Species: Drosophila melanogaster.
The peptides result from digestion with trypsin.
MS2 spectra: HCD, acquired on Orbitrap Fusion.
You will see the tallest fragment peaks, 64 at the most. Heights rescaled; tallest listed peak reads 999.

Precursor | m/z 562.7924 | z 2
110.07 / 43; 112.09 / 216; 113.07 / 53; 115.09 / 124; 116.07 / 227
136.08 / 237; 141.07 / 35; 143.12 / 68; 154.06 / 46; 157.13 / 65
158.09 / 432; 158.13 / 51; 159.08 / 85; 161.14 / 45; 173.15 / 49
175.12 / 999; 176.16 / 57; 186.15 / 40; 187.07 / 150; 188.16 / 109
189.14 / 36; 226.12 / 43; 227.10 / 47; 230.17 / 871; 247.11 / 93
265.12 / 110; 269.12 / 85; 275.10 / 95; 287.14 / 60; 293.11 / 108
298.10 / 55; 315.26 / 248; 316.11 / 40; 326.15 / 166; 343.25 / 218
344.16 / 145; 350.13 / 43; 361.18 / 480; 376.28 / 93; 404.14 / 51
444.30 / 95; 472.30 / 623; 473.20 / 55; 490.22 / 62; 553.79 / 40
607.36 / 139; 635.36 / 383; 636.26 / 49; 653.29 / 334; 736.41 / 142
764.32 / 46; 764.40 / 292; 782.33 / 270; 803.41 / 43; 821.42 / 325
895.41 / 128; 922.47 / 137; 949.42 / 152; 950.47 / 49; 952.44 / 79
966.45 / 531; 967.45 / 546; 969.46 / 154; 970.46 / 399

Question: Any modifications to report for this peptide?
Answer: The answer is yes: a TMT 6/10/11-plex tag on the N-terminus.

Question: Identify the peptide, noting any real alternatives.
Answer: {"[TMT6plex]-IEYEGER": 0.99}

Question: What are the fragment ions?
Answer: 112.09: R-NH3 immonium, 136.08: Y immonium, 158.09: y1-NH3, 159.08: EG-CO internal, 175.12: y1, 187.07: EG internal, 230.17: cleaved tag, 265.12: EY-CO internal, 275.10: EY-H2O internal, 287.14: y2-NH3, 293.11: EY internal, 298.10: EGE-H2O internal, 315.26: a1, 316.11: EGE internal, 343.25: b1, 344.16: y3-NH3, 350.13: YEG internal, 361.18: y3, 444.30: a2, 472.30: b2, 473.20: y4-NH3, 490.22: y4, 553.79: precursor-H2O++, 607.36: a3, 635.36: b3, 636.26: y5-NH3, 653.29: y5, 736.41: a4, 764.32: y6-H2O, 764.40: b4, 782.33: y6, 803.41: b5-H2O, 821.42: b5, 922.47: a6, 950.47: b6